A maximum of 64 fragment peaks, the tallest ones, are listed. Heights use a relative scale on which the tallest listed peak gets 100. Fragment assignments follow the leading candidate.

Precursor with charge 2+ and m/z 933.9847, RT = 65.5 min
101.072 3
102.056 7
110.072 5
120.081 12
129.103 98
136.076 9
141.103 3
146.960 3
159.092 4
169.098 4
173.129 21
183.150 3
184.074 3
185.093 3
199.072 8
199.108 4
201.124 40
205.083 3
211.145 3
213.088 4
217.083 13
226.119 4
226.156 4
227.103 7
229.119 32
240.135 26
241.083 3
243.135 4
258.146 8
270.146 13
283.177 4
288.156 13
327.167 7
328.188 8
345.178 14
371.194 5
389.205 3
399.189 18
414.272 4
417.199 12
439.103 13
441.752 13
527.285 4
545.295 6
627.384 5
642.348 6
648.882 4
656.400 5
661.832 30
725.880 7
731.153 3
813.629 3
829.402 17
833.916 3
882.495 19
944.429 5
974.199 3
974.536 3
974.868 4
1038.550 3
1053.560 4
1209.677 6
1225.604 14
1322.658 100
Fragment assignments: y11 1322.658, b2 201.124, ID internal 229.119, y11++ 661.832, EK-H2O internal 240.135, a2 173.129, b4-H2O 399.189, y6 829.402, y10 1225.604, SEK internal 345.178, SE internal 217.083, b3-H2O 270.146, b3 288.156, b4 417.199, Y immonium 136.076, SE-H2O internal 199.072, EK internal 258.146, y12++ 725.880, SEK-H2O internal 327.167, E immonium 102.056, b5 545.295, b6 642.348, y7 944.429, b5-H2O 527.285, W immonium 159.092, PA internal 169.098, KP internal 226.156, a4 389.205, y14++ 833.916, b10 1038.550, PA-CO internal 141.103
Sequence: SLSEKPPAIDWAYYRA (prob. 90%)
Elemental formula: C87H127N21O25
Monoisotopic mass: 1865.9312 Da
Error: +12.7 ppm
Bonds covered: 7 of 15
Protein match: ATP synthase peripheral stalk subunit d, mitochondrial (Atp5pd, Q9DCX2)
Location: 44-59
Observed mass: 1865.955 Da
Stretches of unproven order: S1-L2, P7-I9, W11-A16

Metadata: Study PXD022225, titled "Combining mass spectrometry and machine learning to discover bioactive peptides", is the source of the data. The sample material stems from Mus musculus. The sample: material: brain; strain: C57BL/KS; genotype: Lepr db/+; health: lean control; time: age 15 weeks. Proteolytic digestion was not part of the sample preparation. Note that fragmentation was by HCD.